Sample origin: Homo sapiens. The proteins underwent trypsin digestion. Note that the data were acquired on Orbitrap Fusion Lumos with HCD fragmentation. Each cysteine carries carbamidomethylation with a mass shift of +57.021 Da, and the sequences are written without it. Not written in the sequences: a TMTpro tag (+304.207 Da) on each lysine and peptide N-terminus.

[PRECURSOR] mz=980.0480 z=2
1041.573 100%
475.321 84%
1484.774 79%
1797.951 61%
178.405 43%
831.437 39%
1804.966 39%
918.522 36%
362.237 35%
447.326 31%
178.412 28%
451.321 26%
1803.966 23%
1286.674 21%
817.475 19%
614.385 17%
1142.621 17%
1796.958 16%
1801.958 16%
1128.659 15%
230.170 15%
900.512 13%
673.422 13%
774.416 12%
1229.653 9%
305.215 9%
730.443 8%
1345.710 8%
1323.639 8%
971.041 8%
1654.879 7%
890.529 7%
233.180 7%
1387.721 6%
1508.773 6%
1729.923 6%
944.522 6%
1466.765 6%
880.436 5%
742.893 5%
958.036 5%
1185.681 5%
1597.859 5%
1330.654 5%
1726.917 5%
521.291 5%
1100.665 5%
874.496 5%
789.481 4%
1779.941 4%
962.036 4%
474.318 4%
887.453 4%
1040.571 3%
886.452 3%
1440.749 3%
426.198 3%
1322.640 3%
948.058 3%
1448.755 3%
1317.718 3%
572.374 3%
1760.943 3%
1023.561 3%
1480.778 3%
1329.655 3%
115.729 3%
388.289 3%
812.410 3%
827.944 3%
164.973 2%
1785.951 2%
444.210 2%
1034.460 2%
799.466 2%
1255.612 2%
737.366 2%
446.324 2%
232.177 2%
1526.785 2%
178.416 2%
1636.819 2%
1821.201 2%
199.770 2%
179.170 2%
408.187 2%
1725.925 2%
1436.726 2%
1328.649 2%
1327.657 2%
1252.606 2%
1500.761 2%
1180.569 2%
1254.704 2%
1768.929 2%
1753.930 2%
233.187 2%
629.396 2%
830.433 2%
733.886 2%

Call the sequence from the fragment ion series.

The precursor ion at m/z 980.0480 carries charge 2+, so its neutral mass is 1958.081 Da.

y series, C-terminal end first, starting from the mass of water plus a proton (19.018):
y1 451.321: +432.303 = K(+304.21)
y2 614.385: +163.064 = Y
y3 774.416: +160.031 = C(+57.02)
y4 831.437: +57.021 = G
y5 944.522: +113.085 = L/I
y6 1041.573: +97.051 = P
y7 1142.621: +101.048 = T
y8 1229.653: +87.032 = S
y9 1286.674: +57.021 = G
y10 1387.721: +101.047 = T
y11 1484.774: +97.053 = P
y12 1597.859: +113.085 = L/I
From the end of the y ladder to the whole peptide (MH+): 361.23 = G with the terminal +304.21

b ladder, starting at 1.007 for a proton, read from the N-terminus:
b1 362.237: +361.230 = G with the terminal +304.21
b2 475.321: +113.084 = L/I
b3 572.374: +97.053 = P
b4 673.422: +101.048 = T
b5 730.443: +57.021 = G
b6 817.475: +87.032 = S
b7 918.522: +101.047 = T
b9 1128.659: +210.137 = a gap that may be L/I + P (this step gives no order)
b10 1185.681: +57.022 = G
b11 1345.710: +160.029 = C(+57.02)
b12 1508.773: +163.063 = Y
Last b ion to MH+ minus water: 432.31 = K(+304.21)

Answer: the peptide is GLPTGSTPLGCYK, with calculated mass 1958.079 Da. These steps cannot tell L from I.

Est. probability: 0.99
Fragment matches: y6 1041.573; b2 475.321; y11 1484.774; y4 831.437; b7 918.522; b1 362.237; a2 447.326; y1 451.321; y9 1286.674; b6 817.475; y2 614.385; y7 1142.621; b9 1128.659; b7-H2O 900.512; b4 673.422; y3 774.416; y8 1229.653; cleaved tag 305.215; b5 730.443; b11 1345.710; parent-H2O²⁺ 971.041; a7 890.529; y10 1387.721; b12 1508.773; y5 944.522; y11-H2O 1466.765; y11²⁺ 742.893; b10 1185.681; y12 1597.859; y6²⁺ 521.291; a9 1100.665; a6 789.481; a11 1317.718; b3 572.374; a12 1480.778; int PTGST 444.210; b6-H2O 799.466; y11-H2O²⁺ 733.886